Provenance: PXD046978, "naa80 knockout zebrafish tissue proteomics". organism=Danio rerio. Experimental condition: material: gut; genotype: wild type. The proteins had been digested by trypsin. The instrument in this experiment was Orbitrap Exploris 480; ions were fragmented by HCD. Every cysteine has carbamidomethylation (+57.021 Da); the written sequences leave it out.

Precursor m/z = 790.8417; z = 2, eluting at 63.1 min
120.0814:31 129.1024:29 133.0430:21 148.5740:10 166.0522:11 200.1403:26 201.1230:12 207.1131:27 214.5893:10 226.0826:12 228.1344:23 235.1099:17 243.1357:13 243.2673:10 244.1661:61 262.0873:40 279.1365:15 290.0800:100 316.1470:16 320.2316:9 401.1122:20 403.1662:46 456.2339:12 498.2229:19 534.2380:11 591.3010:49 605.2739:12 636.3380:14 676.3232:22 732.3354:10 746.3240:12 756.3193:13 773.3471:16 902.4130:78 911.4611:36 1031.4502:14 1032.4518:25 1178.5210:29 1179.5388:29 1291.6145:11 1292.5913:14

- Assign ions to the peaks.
  534.2380 = y4; 605.2739 = y5; 676.3232 = y6; 902.4130 = y8; 1031.4502 = y9; 1178.5210 = y10; 1291.6145 = y11; 290.0800 = b2; 403.1662 = b3; 129.1024 = y1-H2O; 133.0430 = a1; 262.0873 = a2; 243.1357 = internal EI; 498.2229 = internal PEAAE; 120.0814 = immonium F

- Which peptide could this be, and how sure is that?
  CEIFEPEAAEEEK
Posterior probability: 0.99